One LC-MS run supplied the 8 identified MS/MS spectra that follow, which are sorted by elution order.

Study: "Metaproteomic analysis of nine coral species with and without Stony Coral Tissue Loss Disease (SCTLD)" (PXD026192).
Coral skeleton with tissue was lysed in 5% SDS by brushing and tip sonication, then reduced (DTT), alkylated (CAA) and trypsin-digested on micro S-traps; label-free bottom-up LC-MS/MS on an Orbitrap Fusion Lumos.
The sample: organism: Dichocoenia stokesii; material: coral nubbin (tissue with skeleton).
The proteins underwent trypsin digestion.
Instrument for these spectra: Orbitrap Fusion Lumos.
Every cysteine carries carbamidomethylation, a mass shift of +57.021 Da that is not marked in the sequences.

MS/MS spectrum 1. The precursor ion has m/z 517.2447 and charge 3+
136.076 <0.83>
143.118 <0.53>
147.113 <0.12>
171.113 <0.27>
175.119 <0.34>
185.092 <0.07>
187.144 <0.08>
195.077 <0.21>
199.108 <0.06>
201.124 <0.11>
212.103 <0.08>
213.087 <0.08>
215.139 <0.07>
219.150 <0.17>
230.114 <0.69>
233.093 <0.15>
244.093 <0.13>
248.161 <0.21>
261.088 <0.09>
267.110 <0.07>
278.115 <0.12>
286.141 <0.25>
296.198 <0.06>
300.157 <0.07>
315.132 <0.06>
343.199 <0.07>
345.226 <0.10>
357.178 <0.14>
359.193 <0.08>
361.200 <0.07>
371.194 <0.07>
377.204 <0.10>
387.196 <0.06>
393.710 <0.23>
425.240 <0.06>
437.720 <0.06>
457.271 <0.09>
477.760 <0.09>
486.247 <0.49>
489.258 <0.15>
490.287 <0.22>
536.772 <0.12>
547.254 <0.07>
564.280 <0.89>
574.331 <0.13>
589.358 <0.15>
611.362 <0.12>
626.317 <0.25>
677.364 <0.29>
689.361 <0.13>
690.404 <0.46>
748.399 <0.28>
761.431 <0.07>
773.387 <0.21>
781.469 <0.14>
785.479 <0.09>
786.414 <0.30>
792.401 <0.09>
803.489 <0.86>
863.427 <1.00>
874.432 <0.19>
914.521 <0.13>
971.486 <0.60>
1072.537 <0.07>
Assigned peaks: y(1) (175.119), y(2) (361.200), y(3) (489.258), y(4) (626.317), y(5) (773.387), y(5)^2+ (387.196), y(6) (874.432), y(6)^2+ (437.720), y(7) (971.486), y(7)^2+ (486.247), y(8) (1072.537), y(8)^2+ (536.772), b(2) (278.115), b(2)-NH3 (261.088), TPT internal (300.157), NEA internal (315.132), ATPT internal (371.194), imm(Y) (136.076)
Call: YNEATPTFHQWR
Posterior probability: 99%
Intensity explained: 28%; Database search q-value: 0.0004

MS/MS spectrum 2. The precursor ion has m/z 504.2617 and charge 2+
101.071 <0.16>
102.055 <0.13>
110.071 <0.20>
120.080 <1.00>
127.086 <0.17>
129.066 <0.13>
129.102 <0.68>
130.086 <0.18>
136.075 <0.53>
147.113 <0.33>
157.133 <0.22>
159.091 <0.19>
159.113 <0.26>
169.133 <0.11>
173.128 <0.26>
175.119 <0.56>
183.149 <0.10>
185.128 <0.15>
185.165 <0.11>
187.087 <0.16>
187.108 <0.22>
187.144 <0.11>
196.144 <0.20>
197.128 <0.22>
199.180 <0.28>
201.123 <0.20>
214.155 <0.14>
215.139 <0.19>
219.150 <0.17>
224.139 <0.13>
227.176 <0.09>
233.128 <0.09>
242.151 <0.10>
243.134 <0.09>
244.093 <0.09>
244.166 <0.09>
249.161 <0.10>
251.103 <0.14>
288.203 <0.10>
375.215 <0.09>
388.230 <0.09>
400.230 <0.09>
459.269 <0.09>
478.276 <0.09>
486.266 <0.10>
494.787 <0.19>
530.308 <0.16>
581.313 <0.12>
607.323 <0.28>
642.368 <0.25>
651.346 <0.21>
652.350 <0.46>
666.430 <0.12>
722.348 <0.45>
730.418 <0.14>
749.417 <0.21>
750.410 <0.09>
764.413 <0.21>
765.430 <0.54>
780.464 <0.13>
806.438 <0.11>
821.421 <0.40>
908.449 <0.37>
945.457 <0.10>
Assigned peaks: y(1) (175.119), y(4) (478.276), y(5) (607.323), y(6) (722.348), y(7) (821.421), y(8) (908.449), b(2) (187.108), a(2) (159.113), imm(E) (102.055), imm(F) (120.080)
Call: VSVDEFVGR
Posterior probability: 99%
Intensity explained: 28%; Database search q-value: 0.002

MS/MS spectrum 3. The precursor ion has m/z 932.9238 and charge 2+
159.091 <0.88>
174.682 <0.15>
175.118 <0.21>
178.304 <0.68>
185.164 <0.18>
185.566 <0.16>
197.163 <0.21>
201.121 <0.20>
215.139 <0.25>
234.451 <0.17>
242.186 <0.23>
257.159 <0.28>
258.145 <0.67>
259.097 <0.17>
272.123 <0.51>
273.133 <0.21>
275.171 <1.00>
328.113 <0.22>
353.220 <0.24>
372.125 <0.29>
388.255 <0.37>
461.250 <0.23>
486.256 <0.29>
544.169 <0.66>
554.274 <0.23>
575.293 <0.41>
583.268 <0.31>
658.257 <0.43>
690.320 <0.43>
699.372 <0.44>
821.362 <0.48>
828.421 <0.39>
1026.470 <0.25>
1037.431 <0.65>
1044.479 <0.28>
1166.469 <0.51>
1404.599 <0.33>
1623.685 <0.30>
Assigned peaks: y(2) (275.171), y(3) (461.250), y(4) (575.293), y(5) (690.320), y(6) (821.362), y(8) (1037.431), y(9) (1166.469), y(13) (1623.685), b(2) (242.186), b(4) (486.256), b(6) (699.372), b(7) (828.421), b(9) (1044.479), b(12) (1404.599), y(2)-H2O (257.159), y(2)-NH3 (258.145), b(3)-H2O (353.220), b(5)-NH3 (583.268), b(9)-H2O (1026.470), imm(W) (159.091)
Call: KLEDNVESEMDNWQK
Posterior probability: 99%
Intensity explained: 62%; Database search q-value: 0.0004

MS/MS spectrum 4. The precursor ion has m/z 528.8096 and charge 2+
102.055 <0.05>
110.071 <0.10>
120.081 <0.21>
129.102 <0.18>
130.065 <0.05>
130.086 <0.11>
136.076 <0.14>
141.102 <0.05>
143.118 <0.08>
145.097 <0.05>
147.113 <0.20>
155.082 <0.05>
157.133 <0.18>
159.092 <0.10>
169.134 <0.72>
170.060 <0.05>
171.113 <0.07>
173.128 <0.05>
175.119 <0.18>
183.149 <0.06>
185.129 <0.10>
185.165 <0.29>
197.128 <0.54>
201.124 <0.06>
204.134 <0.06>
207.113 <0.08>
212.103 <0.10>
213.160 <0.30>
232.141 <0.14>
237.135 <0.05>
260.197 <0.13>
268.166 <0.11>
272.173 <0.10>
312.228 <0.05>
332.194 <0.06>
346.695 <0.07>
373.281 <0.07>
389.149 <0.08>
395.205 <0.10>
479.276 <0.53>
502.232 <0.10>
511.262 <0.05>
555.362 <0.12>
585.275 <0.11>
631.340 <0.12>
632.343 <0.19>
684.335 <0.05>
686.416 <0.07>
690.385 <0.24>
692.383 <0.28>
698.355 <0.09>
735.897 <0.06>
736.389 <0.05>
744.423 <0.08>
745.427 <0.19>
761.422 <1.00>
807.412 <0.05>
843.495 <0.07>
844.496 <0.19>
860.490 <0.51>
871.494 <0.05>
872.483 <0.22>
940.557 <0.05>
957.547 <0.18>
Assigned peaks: y(1) (147.113), y(2) (260.197), y(3) (373.281), y(6) (690.385), y(7) (761.422), y(8) (860.490), y(9) (957.547), y(9)^2+ (479.276), b(2) (197.128), b(7) (684.335), y(1)-H2O (129.102), y(1)-NH3 (130.086), a(2) (169.134), VA-CO internal (143.118), VA internal (171.113), PVA internal (268.166), AGME internal (389.149), imm(E) (102.055)
Call: VPVAGMEILK
Posterior probability: 99%
Intensity explained: 49%; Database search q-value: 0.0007

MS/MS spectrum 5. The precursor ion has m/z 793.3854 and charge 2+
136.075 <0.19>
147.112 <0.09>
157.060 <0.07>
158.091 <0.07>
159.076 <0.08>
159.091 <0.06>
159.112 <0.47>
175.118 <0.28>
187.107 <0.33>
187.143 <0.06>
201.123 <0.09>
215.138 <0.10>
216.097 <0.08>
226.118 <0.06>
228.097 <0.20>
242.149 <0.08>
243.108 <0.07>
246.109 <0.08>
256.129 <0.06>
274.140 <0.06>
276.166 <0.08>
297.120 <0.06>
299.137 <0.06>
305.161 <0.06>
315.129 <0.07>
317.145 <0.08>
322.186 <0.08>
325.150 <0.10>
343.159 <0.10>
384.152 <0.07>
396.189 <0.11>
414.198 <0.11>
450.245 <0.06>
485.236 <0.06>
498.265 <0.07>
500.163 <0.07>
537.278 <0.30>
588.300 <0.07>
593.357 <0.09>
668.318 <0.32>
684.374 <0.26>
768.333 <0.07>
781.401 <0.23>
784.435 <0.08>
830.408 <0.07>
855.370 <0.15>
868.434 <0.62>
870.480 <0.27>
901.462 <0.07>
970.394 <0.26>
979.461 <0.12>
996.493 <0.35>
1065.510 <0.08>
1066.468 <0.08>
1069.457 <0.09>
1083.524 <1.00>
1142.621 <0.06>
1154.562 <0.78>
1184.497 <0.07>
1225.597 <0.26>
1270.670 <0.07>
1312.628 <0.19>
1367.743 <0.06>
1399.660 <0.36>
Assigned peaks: y(1) (175.118), y(2) (322.186), y(3) (450.245), y(4) (537.278), y(5) (668.318), y(6) (781.401), y(7) (868.434), y(8) (996.493), y(9) (1083.524), y(10) (1154.562), y(11) (1225.597), y(12) (1312.628), y(13) (1399.660), b(2) (187.107), b(3) (274.140), y(1)-NH3 (158.091), y(2)-NH3 (305.161), y(8)-NH3 (979.461), y(9)-H2O (1065.510), b(3)-H2O (256.129), b(4)-H2O (343.159), b(5)-H2O (414.198), b(6)-H2O (485.236), a(2) (159.112), SA internal (159.076), SL internal (201.123), SQ internal (216.097), SSA-H2O internal (228.097), SSA internal (246.109), SSAA internal (317.145)
Call: SVSSAASQSLMSQFR
Posterior probability: 99%
Intensity explained: 68%; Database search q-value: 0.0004

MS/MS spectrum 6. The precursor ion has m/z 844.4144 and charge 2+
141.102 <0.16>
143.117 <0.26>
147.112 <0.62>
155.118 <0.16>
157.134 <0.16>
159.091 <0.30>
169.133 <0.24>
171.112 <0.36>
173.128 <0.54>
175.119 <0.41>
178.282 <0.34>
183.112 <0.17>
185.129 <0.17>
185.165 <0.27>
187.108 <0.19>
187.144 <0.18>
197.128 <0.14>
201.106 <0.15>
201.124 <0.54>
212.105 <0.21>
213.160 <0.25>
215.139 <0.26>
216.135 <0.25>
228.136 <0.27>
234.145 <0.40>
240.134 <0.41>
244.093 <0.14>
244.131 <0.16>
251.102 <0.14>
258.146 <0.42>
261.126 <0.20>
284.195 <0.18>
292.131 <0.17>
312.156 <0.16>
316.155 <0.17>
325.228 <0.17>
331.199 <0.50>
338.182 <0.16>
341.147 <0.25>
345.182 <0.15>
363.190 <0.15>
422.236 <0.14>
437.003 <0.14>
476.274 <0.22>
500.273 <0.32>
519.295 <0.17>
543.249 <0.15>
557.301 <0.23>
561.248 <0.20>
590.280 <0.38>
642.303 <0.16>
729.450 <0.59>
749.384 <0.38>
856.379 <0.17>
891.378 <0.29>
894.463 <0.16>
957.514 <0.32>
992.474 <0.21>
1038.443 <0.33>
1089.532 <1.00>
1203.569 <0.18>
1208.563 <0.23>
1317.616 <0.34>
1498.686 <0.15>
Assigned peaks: y(1) (147.112), y(2) (234.145), y(3) (363.190), y(4) (476.274), y(6) (749.384), y(8) (992.474), y(9) (1089.532), y(10) (1203.569), y(11) (1317.616), b(2) (171.112), b(3) (258.146), y(2)-H2O (216.135), y(3)-H2O (345.182), b(3)-H2O (240.134), a(2) (143.117), PNE internal (341.147), imm(W) (159.091)
Call: GLSINNPNESWLESK
Posterior probability: 90%
Intensity explained: 35%; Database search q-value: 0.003

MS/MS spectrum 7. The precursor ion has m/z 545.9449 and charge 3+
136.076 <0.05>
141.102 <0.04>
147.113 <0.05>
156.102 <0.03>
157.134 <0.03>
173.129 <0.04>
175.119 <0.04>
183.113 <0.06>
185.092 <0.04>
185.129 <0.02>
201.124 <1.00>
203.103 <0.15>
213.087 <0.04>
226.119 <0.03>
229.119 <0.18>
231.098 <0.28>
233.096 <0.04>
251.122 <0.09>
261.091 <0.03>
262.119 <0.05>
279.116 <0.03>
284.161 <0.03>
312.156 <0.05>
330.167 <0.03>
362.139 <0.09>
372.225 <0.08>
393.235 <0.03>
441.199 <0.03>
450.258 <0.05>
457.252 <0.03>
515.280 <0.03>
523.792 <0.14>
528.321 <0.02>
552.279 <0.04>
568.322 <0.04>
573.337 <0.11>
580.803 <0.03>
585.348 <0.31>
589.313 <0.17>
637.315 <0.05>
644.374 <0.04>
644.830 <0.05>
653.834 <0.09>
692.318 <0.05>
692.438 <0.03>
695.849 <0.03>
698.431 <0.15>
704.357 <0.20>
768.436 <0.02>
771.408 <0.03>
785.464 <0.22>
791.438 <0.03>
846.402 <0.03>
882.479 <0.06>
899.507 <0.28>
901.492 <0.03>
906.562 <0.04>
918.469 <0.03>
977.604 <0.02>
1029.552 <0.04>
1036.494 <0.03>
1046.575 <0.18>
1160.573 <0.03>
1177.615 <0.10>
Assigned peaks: y(1) (147.113), y(3) (372.225), y(4) (528.321), y(5) (585.348), y(6) (698.431), y(7) (785.464), y(7)^2+ (393.235), y(8) (899.507), y(8)^2+ (450.258), y(9) (1046.575), y(9)^2+ (523.792), y(10) (1177.615), y(10)^2+ (589.313), y(11)^2+ (653.834), y(12)^2+ (704.357), b(2) (229.119), b(3) (330.167), y(5)-NH3 (568.322), y(7)-NH3 (768.436), y(8)-NH3 (882.479), y(9)-NH3 (1029.552), y(9)-NH3^2+ (515.280), y(10)-NH3^2+ (580.803), y(11)-H2O^2+ (644.830), y(12)-NH3^2+ (695.849), b(3)-H2O (312.156), b(4)-H2O (441.199), a(2) (201.124), TE-CO internal (203.103), TE-H2O internal (213.087), PQ internal (226.119), TE internal (231.098), EM-CO internal (233.096), MF-CO internal (251.122), EM internal (261.091), FN internal (262.119), MF internal (279.116), TEM internal (362.139)
Call: DLTEMFNSLGRPQK
Posterior probability: 99%
Intensity explained: 82%; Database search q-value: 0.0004

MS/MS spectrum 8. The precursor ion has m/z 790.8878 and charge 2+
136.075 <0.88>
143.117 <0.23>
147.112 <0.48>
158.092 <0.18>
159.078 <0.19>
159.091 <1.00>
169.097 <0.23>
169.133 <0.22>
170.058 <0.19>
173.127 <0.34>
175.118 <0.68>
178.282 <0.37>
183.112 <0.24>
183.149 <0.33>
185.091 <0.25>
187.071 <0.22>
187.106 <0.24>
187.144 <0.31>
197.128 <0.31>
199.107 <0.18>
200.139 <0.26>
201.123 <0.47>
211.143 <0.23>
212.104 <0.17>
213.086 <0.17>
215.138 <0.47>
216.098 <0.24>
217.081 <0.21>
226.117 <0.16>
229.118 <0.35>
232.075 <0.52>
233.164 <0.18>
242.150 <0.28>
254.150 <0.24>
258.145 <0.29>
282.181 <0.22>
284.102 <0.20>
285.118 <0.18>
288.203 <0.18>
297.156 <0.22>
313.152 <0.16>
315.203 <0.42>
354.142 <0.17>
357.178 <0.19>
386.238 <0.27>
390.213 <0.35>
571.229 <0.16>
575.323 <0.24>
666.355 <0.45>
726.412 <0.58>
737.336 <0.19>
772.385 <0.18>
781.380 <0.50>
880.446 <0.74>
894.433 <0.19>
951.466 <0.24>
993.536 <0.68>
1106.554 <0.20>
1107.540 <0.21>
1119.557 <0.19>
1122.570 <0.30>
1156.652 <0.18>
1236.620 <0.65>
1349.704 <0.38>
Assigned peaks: y(1) (175.118), y(4) (390.213), y(6) (666.355), y(7) (781.380), y(8) (880.446), y(9) (993.536), y(10) (1122.570), y(11) (1236.620), y(12) (1349.704), b(2) (232.075), y(1)-NH3 (158.092), ASG internal (216.098), LNE internal (357.178), imm(Y) (136.075)
Call: ACLNELVDYIASGR
Posterior probability: 99%
Intensity explained: 34%; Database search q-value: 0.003